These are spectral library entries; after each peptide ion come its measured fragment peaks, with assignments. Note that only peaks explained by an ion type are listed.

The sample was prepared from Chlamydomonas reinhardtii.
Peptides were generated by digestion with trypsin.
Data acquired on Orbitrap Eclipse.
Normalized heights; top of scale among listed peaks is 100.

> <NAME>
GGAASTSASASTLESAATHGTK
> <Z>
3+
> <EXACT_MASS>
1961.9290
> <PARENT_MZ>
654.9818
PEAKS
186.087 | 100 = b3
853.913 | 92 = y18++
759.872 | 86 = y16++
257.124 | 52 = b4
889.932 | 43 = y19++ iso1
901.436 | 38 = y9
1202.601 | 35 = y12
229.129 | 34 = a4
810.397 | 33 = y17++
716.858 | 32 = y15++ iso1
648.980 | 31 = precursor-H2O+++
716.357 | 24 = y15++
889.430 | 24 = y19++
1115.574 | 19 = y11
543.291 | 17 = y5
442.241 | 16 = y4
637.321 | 16 = y13++
Chance of being right: 99%

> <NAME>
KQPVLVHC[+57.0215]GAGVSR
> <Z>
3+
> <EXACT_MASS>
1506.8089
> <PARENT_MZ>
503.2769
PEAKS
626.335 | 100 = y12++
706.330 | 26 = y7
843.389 | 24 = y8
240.134 | 22 = b2-NH3
546.299 | 21 = y6
239.150 | 19 = b2-H2O
681.856 | 17 = y13-NH3++
528.274 | 15 = y10++
497.935 | 15 = precursor-NH3+++ iso1
497.602 | 14 = precursor-NH3+++
422.198 | 14 = y8++
310.212 | 13 = int. PVL
681.359 | 10 = y13-H2O++
690.365 | 10 = y13++
169.133 | 9 = int. PV-CO
257.161 | 8 = b2
197.128 | 8 = int. PV
942.457 | 8 = y9
409.282 | 7 = int. PVLV
665.434 | 6 = b6
481.766 | 5 = b8++
471.733 | 5 = y9++
175.119 | 5 = y1
1056.543 | 5 = y10 iso1
1055.542 | 5 = y10
418.241 | 4 = y4
237.134 | 4 = int. VH
577.808 | 4 = y11++
546.340 | 4 = int. PVLVH
401.751 | 3 = b7++
Chance of being right: 99%